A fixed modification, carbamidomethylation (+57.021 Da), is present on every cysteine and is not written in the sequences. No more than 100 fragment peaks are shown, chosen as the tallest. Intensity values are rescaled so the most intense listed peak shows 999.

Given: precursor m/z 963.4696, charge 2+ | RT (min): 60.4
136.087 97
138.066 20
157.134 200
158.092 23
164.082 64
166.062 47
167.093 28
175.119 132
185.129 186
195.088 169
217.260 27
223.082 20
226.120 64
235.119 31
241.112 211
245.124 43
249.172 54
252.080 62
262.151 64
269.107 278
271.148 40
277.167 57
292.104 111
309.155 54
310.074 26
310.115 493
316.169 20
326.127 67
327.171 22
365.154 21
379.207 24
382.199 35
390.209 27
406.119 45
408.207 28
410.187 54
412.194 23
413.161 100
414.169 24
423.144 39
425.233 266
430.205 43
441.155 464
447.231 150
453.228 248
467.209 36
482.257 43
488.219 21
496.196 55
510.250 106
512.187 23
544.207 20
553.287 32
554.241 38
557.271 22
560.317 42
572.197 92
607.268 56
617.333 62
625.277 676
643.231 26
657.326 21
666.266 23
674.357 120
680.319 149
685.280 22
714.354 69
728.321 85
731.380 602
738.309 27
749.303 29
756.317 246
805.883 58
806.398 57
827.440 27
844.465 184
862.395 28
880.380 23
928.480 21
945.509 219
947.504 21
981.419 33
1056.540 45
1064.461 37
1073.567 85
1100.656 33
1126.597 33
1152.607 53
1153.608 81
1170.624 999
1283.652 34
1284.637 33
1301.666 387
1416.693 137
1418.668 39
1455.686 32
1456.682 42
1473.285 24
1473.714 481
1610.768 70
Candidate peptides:
  ALMHGDMPQTIGGGIGQSR	0.99
Modified residues: none | Mass error: -0.1 ppm | Bonds covered: 17 of 18 | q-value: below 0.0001 | Organism: Proteus mirabilis | Observed mass: 1924.925 Da
Annotation:
157.134 → a2
158.092 → y1-NH3
167.093 → internal-HG-CO
175.119 → y1
185.129 → b2
195.088 → internal-HG
226.120 → internal-PQ
241.112 → internal-MH-CO
245.124 → y2-NH3
262.151 → y2
269.107 → internal-MH
310.115 → internal-HGD
316.169 → b3
326.127 → internal-MHG
390.209 → y3
425.233 → a4
430.205 → y4-NH3
441.155 → internal-MHGD
447.231 → y4
453.228 → b4
482.257 → a5
510.250 → b5
560.317 → y5
607.268 → b6-H2O
617.333 → y6
625.277 → b6
657.326 → y7-NH3
674.357 → y7
714.354 → y8-NH3
728.321 → a7
731.380 → y8
738.309 → b7-H2O
756.317 → b7
805.883 → y16²⁺
827.440 → y9-NH3
844.465 → y9
928.480 → y10-NH3
945.509 → y10
1056.540 → y11-NH3
1064.461 → b10-H2O
1073.567 → y11
1152.607 → y12-H2O
1153.608 → y12-NH3
1170.624 → y12
1283.652 → y13-H2O
1284.637 → y13-NH3
1301.666 → y13
1416.693 → y14
1456.682 → y15-NH3
1473.714 → y15
1610.768 → y16

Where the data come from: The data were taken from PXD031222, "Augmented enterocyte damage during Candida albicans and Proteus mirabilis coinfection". Species in the dataset: Candida albicans and Proteus mirabilis HI4320. Sample details: strain: HI4320; medium: KBM cell culture medium; treatment: none (unconditioned medium); time: 5 h. Cleaved with trypsin. Note that the instrument was Q Exactive HF.